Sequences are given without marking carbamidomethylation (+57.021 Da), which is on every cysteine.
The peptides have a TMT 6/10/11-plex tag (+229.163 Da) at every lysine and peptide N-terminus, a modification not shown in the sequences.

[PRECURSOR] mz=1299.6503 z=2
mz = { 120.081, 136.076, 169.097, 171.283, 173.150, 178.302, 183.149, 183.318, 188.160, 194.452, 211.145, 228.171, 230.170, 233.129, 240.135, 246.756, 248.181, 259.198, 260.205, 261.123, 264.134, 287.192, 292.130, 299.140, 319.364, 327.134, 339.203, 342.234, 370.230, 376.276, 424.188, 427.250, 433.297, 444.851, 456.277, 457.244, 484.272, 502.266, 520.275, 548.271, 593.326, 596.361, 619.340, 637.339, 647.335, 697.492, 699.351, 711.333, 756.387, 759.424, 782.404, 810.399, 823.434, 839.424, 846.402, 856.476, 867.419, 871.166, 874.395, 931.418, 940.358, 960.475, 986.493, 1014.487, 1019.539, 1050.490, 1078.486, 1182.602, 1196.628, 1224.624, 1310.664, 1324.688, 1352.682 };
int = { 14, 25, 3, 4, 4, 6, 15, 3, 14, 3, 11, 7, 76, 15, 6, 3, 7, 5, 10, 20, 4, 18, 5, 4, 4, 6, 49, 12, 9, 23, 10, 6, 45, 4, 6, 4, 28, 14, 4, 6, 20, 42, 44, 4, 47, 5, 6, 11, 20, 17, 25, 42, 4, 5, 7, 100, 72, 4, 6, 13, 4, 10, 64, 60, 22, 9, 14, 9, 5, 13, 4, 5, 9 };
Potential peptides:
#1 GM[+15.9949]GGYYGFPLQYYPYYGK: firm, 99%
Modifications: oxidation on M2
Elemental formula: C121[13C]8H174N22[15N]2O31S
Calculated mass: 2597.2707 Da
Explained intensity: 67%
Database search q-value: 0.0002
Protein: Sodium/potassium-transporting ATPase subunit beta-1 (Atp1b1, P14094)
Residues: 232-249
Taxon: Mus musculus
Observed mass: 2597.286 Da
Specificity: one end was not made by the enzyme
Order taken from the database: M2-G4, P9-L10
Matched peaks: y1+ 376.276, y2+ 433.297, y3+ 596.361, y4+ 759.424, y5+ 856.476, y6+ 1019.539, y7+ 1182.602, y8+ 1310.664, b1+ 287.192, b4+ 548.271, b5+ 711.333, b6+ 874.395, b7+ 931.418, b8+ 1078.486, b2-CH4SO+ 370.230, b3-CH4SO+ 427.250, b4-CH4SO+ 484.272, b5-CH4SO+ 647.335, b6-CH4SO+ 810.399, b7-CH4SO+ 867.419, b8-CH4SO+ 1014.487, b10-CH4SO+ 1224.624, b11-CH4SO+ 1352.682, a1+ 259.198, a4+ 520.275, a6+ 846.402, a8+ 1050.490, int. PLQ 339.203, int. YYP 424.188, int. PLQY 502.266, immonium F 120.081, immonium Y 136.076, whole tag 230.170

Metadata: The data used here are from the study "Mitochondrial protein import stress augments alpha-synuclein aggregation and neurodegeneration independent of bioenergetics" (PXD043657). The sample is from Mus musculus. Conditions of this sample: material: spinal cord, Triton X-100 insoluble fraction; extract: 0.5% Triton X-100 insoluble fraction. The proteins had been digested by trypsin. The spectra were recorded on Orbitrap Fusion Lumos.